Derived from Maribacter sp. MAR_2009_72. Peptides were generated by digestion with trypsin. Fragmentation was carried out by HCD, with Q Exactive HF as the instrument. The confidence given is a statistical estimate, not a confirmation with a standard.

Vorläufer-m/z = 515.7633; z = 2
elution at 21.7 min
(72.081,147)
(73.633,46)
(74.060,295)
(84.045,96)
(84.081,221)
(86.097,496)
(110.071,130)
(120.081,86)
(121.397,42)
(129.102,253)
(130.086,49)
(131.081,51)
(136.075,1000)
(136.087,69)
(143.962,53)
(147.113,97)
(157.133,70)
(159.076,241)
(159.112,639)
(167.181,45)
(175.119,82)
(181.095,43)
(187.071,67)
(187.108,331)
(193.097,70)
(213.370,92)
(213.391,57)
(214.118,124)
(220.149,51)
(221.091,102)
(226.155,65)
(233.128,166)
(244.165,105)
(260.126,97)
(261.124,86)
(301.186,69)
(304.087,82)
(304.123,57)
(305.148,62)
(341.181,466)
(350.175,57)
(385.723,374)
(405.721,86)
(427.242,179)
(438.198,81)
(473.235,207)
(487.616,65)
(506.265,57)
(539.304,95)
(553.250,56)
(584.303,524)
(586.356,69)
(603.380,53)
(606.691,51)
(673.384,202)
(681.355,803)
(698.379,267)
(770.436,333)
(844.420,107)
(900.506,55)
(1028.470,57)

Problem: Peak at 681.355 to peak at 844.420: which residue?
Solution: A residue mass of 163.063, that of tyrosine (Y), matches the observed gap of 163.065.

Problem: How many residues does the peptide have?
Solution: It contains 9 residues.

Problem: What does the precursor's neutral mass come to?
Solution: Evaluating 2 × (m/z − 1.00728) gives 1029.512 Da.

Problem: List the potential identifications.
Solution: SVYPPENPK (0.99)

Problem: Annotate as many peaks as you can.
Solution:
* 72.08 = immonium V
* 84.05 = immonium E-18
* 84.08 = immonium K-17
* 129.10 = y1-18
* 130.09 = y1-17
* 136.08 = immonium Y
* 147.11 = y1
* 159.11 = a2
* 187.11 = b2
* 226.16 = y2-18
* 233.13 = internal YP-28
* 244.17 = y2
* 261.12 = internal YP
* 341.18 = y6^2
* 350.18 = b3
* 438.20 = internal PPEN
* 584.30 = y5
* 681.36 = y6
* 844.42 = y7

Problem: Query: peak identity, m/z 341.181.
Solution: The signal at m/z 341.181 corresponds to y6^2, namely the last 6 residues (PPENPK), charge 2+.

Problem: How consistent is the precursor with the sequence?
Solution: The calculated value is m/z 515.7638, and the resulting error is -1.0 ppm.